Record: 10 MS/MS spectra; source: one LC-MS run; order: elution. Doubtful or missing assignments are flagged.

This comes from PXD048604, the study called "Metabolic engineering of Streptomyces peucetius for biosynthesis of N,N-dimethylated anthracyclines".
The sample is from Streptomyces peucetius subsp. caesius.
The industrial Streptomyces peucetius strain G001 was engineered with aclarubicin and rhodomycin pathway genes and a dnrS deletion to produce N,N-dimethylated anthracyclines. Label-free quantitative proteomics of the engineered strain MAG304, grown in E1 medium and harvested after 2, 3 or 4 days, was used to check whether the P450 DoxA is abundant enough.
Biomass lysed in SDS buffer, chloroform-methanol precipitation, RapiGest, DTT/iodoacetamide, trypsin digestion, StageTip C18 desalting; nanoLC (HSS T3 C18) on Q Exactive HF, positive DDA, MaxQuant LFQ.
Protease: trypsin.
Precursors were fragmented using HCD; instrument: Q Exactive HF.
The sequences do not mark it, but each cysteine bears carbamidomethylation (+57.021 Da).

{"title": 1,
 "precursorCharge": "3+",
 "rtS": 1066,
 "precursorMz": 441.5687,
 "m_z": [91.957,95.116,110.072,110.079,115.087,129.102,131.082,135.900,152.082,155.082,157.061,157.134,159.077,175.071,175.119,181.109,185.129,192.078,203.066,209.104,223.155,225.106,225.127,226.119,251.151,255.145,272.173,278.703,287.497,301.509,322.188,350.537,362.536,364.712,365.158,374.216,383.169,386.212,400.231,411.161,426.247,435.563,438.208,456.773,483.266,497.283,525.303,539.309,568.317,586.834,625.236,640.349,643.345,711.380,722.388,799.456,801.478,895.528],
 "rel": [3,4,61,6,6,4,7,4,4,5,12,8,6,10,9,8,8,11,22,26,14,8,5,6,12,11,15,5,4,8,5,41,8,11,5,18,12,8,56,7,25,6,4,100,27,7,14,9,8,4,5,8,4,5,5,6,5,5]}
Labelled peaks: y1 +R = 175.12; y2 +P = 272.17; y7^2+ = 364.71; y8 +A = 799.46; y8^2+ = 400.23; y9^2+ +L = 456.77; y10^2+ +H = 525.30; y10^3+ = 350.54; y11^3+ +A = 374.22; b2 +SD = 203.07; b4 +AH = 411.16; y2-NH3 = 255.15; y5-NH3 = 539.31; y6-NH3 = 640.35; a2 = 175.07; a4 = 383.17; parent-H2O^3+ = 435.56; int(TG-CO) = 131.08; int(LA-CO) = 157.13; int(TG) = 159.08; int(AH-CO) = 181.11; int(LA) = 185.13; int(AH) = 209.10; int(HL-CO) = 223.16; int(HL) = 251.15; int(AHL) = 322.19; int(TGAR) = 386.21; imm H = 110.07
Match: SDAHLAATGARPR - 0.99
Formula: C54H91N21O18 | Share of listed intensity explained: 71% | Backbone bonds with an ion: 7 of 12

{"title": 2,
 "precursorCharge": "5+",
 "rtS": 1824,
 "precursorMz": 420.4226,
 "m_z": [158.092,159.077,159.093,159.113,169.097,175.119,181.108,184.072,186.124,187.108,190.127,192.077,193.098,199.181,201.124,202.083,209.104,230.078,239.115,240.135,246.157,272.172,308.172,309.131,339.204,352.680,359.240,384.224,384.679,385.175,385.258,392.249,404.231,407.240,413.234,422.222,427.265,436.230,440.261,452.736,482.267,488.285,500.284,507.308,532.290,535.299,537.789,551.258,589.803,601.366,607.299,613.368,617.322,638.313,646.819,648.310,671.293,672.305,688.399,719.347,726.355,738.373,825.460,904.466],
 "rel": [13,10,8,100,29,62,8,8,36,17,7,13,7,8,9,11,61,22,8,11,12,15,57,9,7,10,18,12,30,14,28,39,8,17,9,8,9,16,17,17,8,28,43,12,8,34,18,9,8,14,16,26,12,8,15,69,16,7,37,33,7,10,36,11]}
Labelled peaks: y1 +R = 175.12; y2 +A = 246.16; y3 +L = 359.24; y4 +E = 488.29; y5 +I = 601.37; y6 +S = 688.40; y7 +H = 825.46; y7^2+ = 413.23; y9^2+ +TH = 532.29; y10^2+ +D = 589.80; y11^2+ +N = 646.82; b2 +AH = 209.10; b3 +V = 308.17; b4 +V = 407.24; b6 +AG = 535.30; y1-NH3 = 158.09; y7-H2O^2+ = 404.23; y11-NH3^2+ = 638.31; a2 = 181.11; a6 = 507.31
Match: AHVVAGIGTNDTHHSIELAR - 0.99
Formula: C89H144N30O29 | Share of listed intensity explained: 36% | Backbone bonds with an ion: 14 of 19

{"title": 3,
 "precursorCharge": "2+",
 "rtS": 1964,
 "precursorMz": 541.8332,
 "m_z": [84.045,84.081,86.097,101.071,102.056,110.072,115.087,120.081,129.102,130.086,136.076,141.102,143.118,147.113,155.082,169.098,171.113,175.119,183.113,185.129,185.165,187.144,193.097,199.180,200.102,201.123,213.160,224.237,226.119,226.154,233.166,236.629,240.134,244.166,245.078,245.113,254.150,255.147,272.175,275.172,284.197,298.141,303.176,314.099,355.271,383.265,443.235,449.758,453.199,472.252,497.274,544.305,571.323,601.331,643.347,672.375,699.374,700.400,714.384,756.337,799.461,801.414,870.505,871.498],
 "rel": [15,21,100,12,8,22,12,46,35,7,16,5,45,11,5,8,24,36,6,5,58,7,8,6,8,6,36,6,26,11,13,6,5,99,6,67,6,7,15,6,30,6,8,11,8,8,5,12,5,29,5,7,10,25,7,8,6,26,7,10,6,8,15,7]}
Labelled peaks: y1 +K = 147.11; y3 +AG = 275.17; y6 +PTA = 544.31; y7 +G = 601.33; y8 +V = 700.40; y9 +V = 799.46; y10 +A = 870.51; b2 +VI = 213.16; b3 +A = 284.20; b4 +V = 383.27; y1-H2O = 129.10; y1-NH3 = 130.09; a2 = 185.17; a4 = 355.27; int(AAG) = 200.10; int(VGP) = 254.15; imm K-NH3 = 84.08; imm L/I = 86.10
Match: VIAVVGPTAAGK - 0.99
Formula: C49H87N13O14 | Share of listed intensity explained: 37% | Backbone bonds with an ion: 7 of 11

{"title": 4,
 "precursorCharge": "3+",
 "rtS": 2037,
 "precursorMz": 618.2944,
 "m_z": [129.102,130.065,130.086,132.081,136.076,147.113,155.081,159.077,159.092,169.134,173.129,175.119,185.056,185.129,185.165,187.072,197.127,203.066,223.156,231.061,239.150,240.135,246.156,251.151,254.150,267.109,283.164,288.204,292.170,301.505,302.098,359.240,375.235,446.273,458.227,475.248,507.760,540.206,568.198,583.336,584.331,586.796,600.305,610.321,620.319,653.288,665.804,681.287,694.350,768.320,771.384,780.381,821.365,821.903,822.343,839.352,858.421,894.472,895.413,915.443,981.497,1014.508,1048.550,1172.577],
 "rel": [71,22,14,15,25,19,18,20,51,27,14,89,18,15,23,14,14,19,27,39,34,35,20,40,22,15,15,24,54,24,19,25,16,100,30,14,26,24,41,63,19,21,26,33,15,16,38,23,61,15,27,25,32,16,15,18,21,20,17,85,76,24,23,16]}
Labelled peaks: y1 +R = 175.12; y2 +A = 246.16; y3 +L = 359.24; y4 +S = 446.27; y5 +H = 583.34; y5^2+ = 292.17; y7 +GM = 771.38; y8 +S = 858.42; y9 +G = 915.44; y9^2+ = 458.23; y10 +V = 1014.51; y10^2+ = 507.76; y12 +SA = 1172.58; y12^2+ = 586.80; b2 +DD = 231.06; b3 +A = 302.10; b5 +EH = 568.20; b6 +L = 681.29; b7 +S = 768.32; b8 +A = 839.35; y5-H2O^2+ = 283.16; a2 = 203.07; a5 = 540.21; a6 = 653.29; int(SA) = 159.08; int(LA) = 185.13; int(DA) = 187.07; int(HL-CO) = 223.16; int(HL) = 251.15; int(EH) = 267.11
Match: DDAEHLSAVGSGMHSLAR - 0.99
Formula: C75H121N25O28S | Share of listed intensity explained: 51% | Backbone bonds with an ion: 14 of 17

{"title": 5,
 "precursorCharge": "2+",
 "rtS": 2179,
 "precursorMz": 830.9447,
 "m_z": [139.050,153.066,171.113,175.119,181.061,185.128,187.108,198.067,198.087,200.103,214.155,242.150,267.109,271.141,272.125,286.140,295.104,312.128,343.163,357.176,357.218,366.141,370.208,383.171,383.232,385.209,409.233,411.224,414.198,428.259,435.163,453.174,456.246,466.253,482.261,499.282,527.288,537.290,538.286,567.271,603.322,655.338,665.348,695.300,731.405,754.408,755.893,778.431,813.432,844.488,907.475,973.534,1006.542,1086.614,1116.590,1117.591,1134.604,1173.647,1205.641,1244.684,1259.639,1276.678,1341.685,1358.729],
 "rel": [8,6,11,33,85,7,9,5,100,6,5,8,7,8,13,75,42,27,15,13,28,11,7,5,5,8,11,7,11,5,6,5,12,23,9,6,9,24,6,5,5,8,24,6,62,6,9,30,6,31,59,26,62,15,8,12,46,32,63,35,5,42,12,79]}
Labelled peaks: y1 +R = 175.12; y3 +PH = 409.23; y4 +G = 466.25; y5 +A = 537.29; y6 +Q = 665.35; y7 +I = 778.43; y8 +E = 907.48; y9 +V = 1006.54; y10 +Q = 1134.60; y11 +A = 1205.64; y11^2+ = 603.32; y12 +A = 1276.68; b2 +LG = 171.11; b3 +D = 286.14; b4 +V = 385.21; b5 +A = 456.25; b6 +A = 527.29; b7 +Q = 655.34; b8 +V = 754.41; y10-H2O = 1116.59; y13-NH3 = 1358.73; int(AQ) = 200.10; int(IQ-CO) = 214.16; int(IQ) = 242.15; int(AAQ) = 271.14; int(GDV) = 272.13; int(GDVA) = 343.16; int(QVE) = 357.18; int(VAAQ) = 370.21
Match: LGDVAAQVEIQAGPHR - 0.70; or LGDVAAQVELQAGPHR - 0.30
These differ only by I and L, which have the same mass.

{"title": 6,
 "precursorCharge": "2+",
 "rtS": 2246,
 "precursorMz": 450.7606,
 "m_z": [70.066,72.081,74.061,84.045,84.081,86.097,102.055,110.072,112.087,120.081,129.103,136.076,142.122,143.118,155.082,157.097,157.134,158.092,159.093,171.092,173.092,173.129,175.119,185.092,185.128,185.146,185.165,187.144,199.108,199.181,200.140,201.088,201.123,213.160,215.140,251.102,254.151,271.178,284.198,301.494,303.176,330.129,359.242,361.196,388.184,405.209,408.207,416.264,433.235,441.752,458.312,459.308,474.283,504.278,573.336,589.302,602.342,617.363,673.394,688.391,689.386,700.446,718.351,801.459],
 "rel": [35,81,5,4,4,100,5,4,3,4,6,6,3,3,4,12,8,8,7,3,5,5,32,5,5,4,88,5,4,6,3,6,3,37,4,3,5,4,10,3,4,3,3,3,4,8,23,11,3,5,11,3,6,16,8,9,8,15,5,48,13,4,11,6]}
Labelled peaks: y1 +R = 175.12; y3 +LA = 359.24; y4 +V = 458.31; y5 +D = 573.34; y7 +LD = 801.46; b2 +VL = 213.16; y1-NH3 = 158.09; a2 = 185.17; parent-H2O^2+ = 441.75; int(LA-CO) = 157.13; int(LA) = 185.13; int(VLA) = 284.20; int(DDV) = 330.13; imm V = 72.08; imm L/I = 86.10; imm R-NH3 = 112.09
Match: VLDDVLAR - 0.98
Formula: C39H69N11O13 | Share of listed intensity explained: 53% | Backbone bonds with an ion: 6 of 7

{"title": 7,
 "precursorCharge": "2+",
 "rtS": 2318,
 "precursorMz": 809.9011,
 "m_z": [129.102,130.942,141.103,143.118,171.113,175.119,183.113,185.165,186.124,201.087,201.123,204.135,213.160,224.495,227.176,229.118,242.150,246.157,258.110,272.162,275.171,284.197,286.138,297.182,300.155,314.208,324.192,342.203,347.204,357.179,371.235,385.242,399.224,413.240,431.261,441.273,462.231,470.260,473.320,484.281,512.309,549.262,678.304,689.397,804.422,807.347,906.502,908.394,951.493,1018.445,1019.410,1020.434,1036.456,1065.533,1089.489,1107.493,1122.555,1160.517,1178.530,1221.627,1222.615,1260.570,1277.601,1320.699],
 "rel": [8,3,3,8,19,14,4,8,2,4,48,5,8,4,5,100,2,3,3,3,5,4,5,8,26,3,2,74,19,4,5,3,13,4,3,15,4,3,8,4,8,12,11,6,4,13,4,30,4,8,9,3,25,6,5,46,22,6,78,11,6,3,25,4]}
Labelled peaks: y1 +R = 175.12; y2 +A = 246.16; y3 +T = 347.20; y4 +D = 462.23; y5 +S = 549.26; y6 +E = 678.30; y7 +E = 807.35; y8 +T = 908.39; y9 +Q = 1036.46; y10 +A = 1107.49; y11 +A = 1178.53; y12 +V = 1277.60; b2 +DL = 229.12; b3 +L = 342.20; b4 +V = 441.27; b5 +A = 512.31; y9-H2O = 1018.45; y10-H2O = 1089.49; y11-H2O = 1160.52; y12-NH3 = 1260.57; b3-H2O = 324.19; a2 = 201.12; a3 = 314.21; int(VA-CO) = 143.12; int(VA) = 171.11; int(LV-CO) = 185.17; int(LV) = 213.16; int(LL) = 227.18; int(VAA) = 242.15; int(LVA) = 284.20
Match: DLLVAAQTEESDTAR - 0.99
Formula: C66H111N19O28 | Share of listed intensity explained: 74% | Backbone bonds with an ion: 13 of 14

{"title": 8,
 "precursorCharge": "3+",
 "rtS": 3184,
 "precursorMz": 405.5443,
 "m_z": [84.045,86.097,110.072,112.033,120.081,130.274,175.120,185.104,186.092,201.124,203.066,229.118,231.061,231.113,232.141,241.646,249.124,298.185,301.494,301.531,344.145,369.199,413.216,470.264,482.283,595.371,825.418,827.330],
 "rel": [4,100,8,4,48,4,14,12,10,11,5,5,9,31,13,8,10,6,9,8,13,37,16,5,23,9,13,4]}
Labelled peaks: y1 +R = 175.12; y2 +G = 232.14; y3 +H = 369.20; y3^2+ = 185.10; y4 +L = 482.28; y4^2+ = 241.65; y5 +L = 595.37; y5^2+ = 298.19; y7 +DD = 825.42; y7^2+ = 413.22; a2 = 249.12; int(ID-CO) = 201.12; int(DD-CO) = 203.07; int(ID) = 229.12; int(DD) = 231.06; int(IDD) = 344.15; imm E-H2O = 84.05; imm L/I = 86.10; imm H = 110.07; imm F = 120.08
Match: EFIDDLLHGR - 0.99
Formula: C54H83N15O17 | Share of listed intensity explained: 83% | Backbone bonds with an ion: 6 of 9

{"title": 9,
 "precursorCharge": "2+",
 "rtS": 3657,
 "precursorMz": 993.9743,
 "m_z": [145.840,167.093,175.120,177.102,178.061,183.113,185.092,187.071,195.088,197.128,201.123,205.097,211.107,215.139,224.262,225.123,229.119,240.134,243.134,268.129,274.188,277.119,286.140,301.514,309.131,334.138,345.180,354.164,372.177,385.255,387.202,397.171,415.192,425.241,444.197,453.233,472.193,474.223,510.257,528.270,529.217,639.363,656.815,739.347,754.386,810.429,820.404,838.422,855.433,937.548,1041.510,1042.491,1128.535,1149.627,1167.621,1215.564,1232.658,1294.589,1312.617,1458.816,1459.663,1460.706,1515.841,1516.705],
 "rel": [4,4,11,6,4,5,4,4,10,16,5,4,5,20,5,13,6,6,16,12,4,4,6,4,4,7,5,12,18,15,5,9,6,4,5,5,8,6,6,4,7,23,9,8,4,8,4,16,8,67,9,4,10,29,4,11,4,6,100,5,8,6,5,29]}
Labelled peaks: y1 +R = 175.12; y2 +V = 274.19; y5 +FAF = 639.36; y6 +D = 754.39; y7 +T = 855.43; y9 +GE = 1041.51; y10 +S = 1128.54; y11 +S = 1215.56; y12 +P = 1312.62; y12^2+ = 656.82; y14 +GF = 1516.71; b2 +EI = 243.13; b3 +E = 372.18; b5 +VG = 528.27; b2-H2O = 225.12; b3-H2O = 354.16; b4-H2O = 453.23; b5-H2O = 510.26; a2 = 215.14; int(GF-CO) = 177.10; int(PS) = 185.09; int(GE) = 187.07; int(EV-CO) = 201.12; int(GF) = 205.10; int(EV-H2O) = 211.11; int(EV) = 229.12; int(EVG-H2O) = 268.13; int(EVG) = 286.14; int(DFA) = 334.14
Match: EIEVGFPSSGETDFAFVR - 0.99
Formula: C90H131N21O30 | Share of listed intensity explained: 54% | Backbone bonds with an ion: 13 of 17

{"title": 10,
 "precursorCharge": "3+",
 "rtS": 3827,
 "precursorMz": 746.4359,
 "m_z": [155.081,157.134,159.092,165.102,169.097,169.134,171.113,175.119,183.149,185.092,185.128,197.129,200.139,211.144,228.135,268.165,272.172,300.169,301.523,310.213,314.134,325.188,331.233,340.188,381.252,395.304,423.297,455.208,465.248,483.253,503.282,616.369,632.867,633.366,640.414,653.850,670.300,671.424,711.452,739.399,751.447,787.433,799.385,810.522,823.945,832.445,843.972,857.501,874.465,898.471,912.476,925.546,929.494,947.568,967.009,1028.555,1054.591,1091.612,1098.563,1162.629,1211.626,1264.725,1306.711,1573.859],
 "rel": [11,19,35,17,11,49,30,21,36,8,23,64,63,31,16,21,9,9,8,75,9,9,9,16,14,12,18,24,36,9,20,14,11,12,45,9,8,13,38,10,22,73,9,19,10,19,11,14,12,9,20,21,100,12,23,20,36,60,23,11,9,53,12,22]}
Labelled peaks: y1 +R = 175.12; y6 = 671.42; y7 +W = 857.50; y9 +PH = 1091.61; y10 +A = 1162.63; y12 +GS = 1306.71; y12^2+ = 653.85; y15 +PGL = 1573.86; y15^2+ = 787.43; y16^2+ +L = 843.97; b2 +VA = 171.11; int(GLG) = 228.14; int(APV) = 268.17; int(PVL) = 310.21; int(PGLG) = 325.19; int(APVL) = 381.25; int(PVLL) = 423.30; int(PGLGSA) = 483.25; imm W = 159.09
Match: VAAPVLLPGLGSAPHWQVVVAR - 0.90
Formula: C105H169N29O25 | Share of listed intensity explained: 31% | Backbone bonds with an ion: 9 of 21